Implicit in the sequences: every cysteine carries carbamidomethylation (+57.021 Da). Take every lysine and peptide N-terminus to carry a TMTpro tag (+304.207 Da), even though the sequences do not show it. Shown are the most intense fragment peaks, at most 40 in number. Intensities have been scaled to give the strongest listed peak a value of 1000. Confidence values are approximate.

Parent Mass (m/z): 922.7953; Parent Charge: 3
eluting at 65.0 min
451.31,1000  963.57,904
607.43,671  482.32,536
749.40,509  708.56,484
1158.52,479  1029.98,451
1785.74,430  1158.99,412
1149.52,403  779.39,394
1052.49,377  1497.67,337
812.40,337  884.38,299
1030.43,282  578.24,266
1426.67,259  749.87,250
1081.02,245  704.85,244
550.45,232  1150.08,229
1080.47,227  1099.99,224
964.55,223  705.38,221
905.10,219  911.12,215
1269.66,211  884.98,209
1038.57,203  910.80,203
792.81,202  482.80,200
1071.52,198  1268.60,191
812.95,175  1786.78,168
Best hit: DGTPDYVTDSAASGSGW(+15.99)ATGVK 0.90
Modified residues: oxidation on W17
Precursor mass error: -0.0 ppm
Intensity explained: 73%
Bonds covered: 13 of 21
Species: Streptomyces formicae
Neutral mass: 2765.364 Da
Order taken from the database: D1-T3, P4-V7, T8-D9, S10-A11, G14-S15
Annotation: {"y1": 451.31, "y2": 550.45, "b3": 578.24, "y3": 607.43, "b11-H2O++": 704.85, "y4": 708.56, "b12++": 749.40, "y5": 779.39, "b13++": 792.81, "b14-H2O++": 812.40, "b16-H2O++": 884.38, "y6-H2O": 963.57, "b18++": 1029.98, "y7": 1038.57, "b7": 1052.49, "b19-H2O++": 1071.52, "b19++": 1080.47, "b20-H2O++": 1099.99, "b21-H2O++": 1149.52, "b21++": 1158.52, "b9": 1268.60, "y10": 1269.66, "b11": 1426.67, "b12": 1497.67, "b16": 1785.74, "b16 iso1": 1786.78}

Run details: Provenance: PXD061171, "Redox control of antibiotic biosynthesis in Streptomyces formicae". The sample was taken from Streptomyces formicae. Recorded for this sample: material: whole-cell biomass; medium: SFM agar; time: 5 days growth. Enzyme: trypsin. The instrument in this experiment was Orbitrap Eclipse; ions were fragmented by CID. Low-resolution MS/MS; allow 0.5 m/z on fragment masses.